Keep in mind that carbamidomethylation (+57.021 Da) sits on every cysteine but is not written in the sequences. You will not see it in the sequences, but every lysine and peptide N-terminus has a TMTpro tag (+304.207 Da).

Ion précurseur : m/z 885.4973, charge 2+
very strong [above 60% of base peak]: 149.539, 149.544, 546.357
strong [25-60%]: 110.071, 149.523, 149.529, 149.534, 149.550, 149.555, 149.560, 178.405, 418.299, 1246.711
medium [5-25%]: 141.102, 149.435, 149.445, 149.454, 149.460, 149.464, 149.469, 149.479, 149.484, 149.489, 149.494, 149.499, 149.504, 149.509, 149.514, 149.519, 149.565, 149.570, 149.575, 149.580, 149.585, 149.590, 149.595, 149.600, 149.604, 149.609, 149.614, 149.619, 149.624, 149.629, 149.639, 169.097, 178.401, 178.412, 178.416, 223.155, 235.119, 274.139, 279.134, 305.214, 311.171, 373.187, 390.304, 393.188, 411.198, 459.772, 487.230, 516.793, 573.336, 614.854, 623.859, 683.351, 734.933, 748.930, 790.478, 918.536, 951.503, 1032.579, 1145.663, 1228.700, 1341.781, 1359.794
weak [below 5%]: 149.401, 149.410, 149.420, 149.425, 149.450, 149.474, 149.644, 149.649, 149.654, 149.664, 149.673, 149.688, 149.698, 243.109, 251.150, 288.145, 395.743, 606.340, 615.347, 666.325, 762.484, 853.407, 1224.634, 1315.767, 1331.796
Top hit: IQPFQNLTLHPAS
Certainty: 99%
Chemical formula: C75[13C]7H129N19[15N]2O22; Mass error: +0.2 ppm; Explained intensity: 30%; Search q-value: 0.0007; From protein: Branched-chain-amino-acid aminotransferase, mitochondrial (BCAT2, O15382); Protein positions: 80-92; Organism: Homo sapiens; Observed mass: 1768.980 Da
Annotation: {"110.07": "imm H", "274.14": "y3", "305.21": "intact tag", "373.19": "internal QPF", "390.30": "a1", "393.19": "y4-18", "411.20": "y4", "418.30": "b1", "487.23": "internal PFQN", "546.36": "b2", "748.93": "b10^2", "762.48": "a4", "790.48": "b4", "918.54": "b5", "1032.58": "b6", "1145.66": "b7", "1224.63": "y11", "1228.70": "b8-18", "1246.71": "b8", "1331.80": "a9", "1341.78": "b9-18", "1359.79": "b9"}

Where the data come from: The sample is from Homo sapiens. Sample conditions: strain: HCT116; material: cell lysate; extract: soluble fraction after 48-58 °C heat gradient; multiplexed treatments: water control, O-acetyl-ADP-ribose, ADP-ribose, nicotinamide, NAD, AMP (1 mM each). The digesting enzyme was trypsin. Fragment spectra were generated by HCD and measured on Orbitrap Fusion Lumos.